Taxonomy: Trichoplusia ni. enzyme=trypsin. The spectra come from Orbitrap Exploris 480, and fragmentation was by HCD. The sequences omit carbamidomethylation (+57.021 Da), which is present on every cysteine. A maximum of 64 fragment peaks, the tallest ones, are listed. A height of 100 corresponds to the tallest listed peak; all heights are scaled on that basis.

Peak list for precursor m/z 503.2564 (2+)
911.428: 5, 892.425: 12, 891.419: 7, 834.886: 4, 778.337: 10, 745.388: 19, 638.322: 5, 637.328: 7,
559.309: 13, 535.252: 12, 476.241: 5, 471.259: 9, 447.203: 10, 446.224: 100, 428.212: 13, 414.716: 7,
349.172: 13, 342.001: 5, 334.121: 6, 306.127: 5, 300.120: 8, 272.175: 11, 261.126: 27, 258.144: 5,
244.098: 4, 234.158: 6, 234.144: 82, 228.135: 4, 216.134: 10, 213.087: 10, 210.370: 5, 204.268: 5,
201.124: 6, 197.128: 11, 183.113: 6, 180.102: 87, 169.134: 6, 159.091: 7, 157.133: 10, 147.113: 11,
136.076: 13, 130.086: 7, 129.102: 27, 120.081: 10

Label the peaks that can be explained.
147.113 y1 +K
234.144 y2 +S
349.172 y3 +D
446.224 y4 +P
559.309 y5 +I
745.388 y6 +W
892.425 y7 +M[+15.9949]
261.126 b2 +IM[+15.9949]
447.203 b3 +W
129.102 y1-H2O
130.086 y1-NH3
216.134 y2-H2O
428.212 y4-H2O
197.128 b2-CH4SO
471.259 parent-CH4SO++
213.087 internal PD
300.120 internal PDS
306.127 internal M[+15.9949]W-CO
334.121 internal M[+15.9949]W
159.091 immonium W

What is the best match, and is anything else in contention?
  IM[+15.9949]WIPDSK | firm

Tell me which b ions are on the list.
b2 and b3.